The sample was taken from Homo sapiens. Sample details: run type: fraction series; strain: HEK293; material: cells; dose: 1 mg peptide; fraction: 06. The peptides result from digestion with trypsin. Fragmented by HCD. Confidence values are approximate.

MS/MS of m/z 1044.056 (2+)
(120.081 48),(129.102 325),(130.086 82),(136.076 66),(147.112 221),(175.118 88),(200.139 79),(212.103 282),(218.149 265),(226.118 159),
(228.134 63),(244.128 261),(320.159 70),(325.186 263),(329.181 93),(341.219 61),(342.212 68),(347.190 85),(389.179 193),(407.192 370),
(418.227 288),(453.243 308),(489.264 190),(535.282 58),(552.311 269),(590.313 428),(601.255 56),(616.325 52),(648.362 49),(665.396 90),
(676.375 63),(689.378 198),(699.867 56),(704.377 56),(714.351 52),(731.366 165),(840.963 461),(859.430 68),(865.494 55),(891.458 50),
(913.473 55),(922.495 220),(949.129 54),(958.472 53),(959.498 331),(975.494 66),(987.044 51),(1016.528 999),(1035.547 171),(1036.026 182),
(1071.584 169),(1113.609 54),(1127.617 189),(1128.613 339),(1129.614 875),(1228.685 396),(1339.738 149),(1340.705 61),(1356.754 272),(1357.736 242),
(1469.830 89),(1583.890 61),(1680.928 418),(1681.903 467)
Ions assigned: y1 (147.112) | y2 (218.149) | y3 (347.190) | y4 (418.227) | y5 (489.264) | y6 (590.313) | y7 (689.378) | y10 (959.498) | y11 (1016.528) | y12 (1129.614) | y13 (1228.685) | y14 (1356.754) | y15 (1469.830) | y16 (1583.890) | y17 (1680.928) | y17^2 (840.963) | y18^2 (922.495) | b2 (244.128) | b3 (407.192) | b6 (731.366) | b7 (859.430) | b9 (1071.584) | b10 (1128.613) | b13^2 (699.867) | y1-H2O (129.102) | y1-NH3 (130.086) | y2-H2O (200.139) | y3-H2O (329.181) | y14-NH3 (1339.738) | b2-H2O (226.118) | b3-H2O (389.179) | b5-NH3 (601.255) | b6-NH3 (714.351) | precursor-NH3^2 (1035.547) | internal PN (212.103) | internal NL (228.134) | internal PNL (325.186) | internal LQV (341.219) | internal PNLQ (453.243) | internal PNLQV (552.311) | internal PNLQVI (665.396) | immonium Y (136.076)
Ranked matches:
1. DKYPNLQVIGGNVVTAAQ(deam)AK | 0.99
Formula: C92H151N25O30
Theoretical neutral mass: 2086.1059 Da
Explained intensity: 82%
From protein: Inosine-5'-monophosphate dehydrogenase 2 (IMPDH2, P12268)
Residues: 292-311
Taxon: Homo sapiens
Observed mass: 2086.097 Da
Stretches of unproven order: D1-K2, G11-V13